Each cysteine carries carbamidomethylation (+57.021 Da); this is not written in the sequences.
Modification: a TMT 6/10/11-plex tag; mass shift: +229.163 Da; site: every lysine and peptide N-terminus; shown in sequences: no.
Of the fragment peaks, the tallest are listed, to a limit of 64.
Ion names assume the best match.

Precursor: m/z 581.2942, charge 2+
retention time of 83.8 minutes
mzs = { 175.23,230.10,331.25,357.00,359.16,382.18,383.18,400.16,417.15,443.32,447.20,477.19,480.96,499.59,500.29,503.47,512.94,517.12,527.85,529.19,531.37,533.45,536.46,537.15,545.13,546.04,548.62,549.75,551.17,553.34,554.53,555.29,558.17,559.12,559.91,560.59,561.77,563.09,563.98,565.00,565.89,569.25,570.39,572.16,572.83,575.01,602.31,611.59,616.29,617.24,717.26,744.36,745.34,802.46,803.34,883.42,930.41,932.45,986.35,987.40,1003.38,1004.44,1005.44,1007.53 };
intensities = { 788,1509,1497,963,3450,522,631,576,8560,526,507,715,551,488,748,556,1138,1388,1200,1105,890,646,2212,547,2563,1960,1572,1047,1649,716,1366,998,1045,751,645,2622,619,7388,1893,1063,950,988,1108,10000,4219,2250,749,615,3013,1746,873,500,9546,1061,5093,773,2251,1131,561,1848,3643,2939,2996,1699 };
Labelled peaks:
mz,ion
572.16,precursor-H2O^2
745.34,b4
417.15,y4
803.34,y7
359.16,b1
616.29,b3
545.13,b2
930.41,b6
987.40,b7
617.24,y6
331.25,a1
529.19,y5-NH3
802.46,b5
175.23,y1
400.16,y4-NH3
Putative peptide: EWAEGQGR
P(correct): 99%
Modifications: only the fixed ones | Formula: C47[13C]4H77N14[15N]O16 | Calculated monoisotopic mass: 1160.5777 Da | Precursor mass error: -3.3 ppm | Explained intensity: 44% | Backbone bonds with an ion: 7 of 7 | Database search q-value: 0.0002 | Source protein: Acetyl-coenzyme A thioesterase (Acot12, Q99NB7) | Protein's organism: Rattus norvegicus | Measured neutral mass: 1160.574 Da | Order taken from the database: none

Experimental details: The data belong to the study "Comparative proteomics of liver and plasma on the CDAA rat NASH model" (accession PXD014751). The sample derives from Rattus norvegicus. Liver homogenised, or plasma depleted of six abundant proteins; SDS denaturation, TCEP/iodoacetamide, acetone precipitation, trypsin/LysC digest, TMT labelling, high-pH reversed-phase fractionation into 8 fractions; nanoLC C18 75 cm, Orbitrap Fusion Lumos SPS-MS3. Conditions of this sample: strain: Han Wistar (RjHan:WI); time: 12 weeks on diet; diet: CDAA and CSAA animals mixed in one TMT plex. Proteins were cut into peptides with trypsin. Recorded with CID fragmentation (instrument: Orbitrap Fusion Lumos). Fragment tolerance: 0.5 m/z.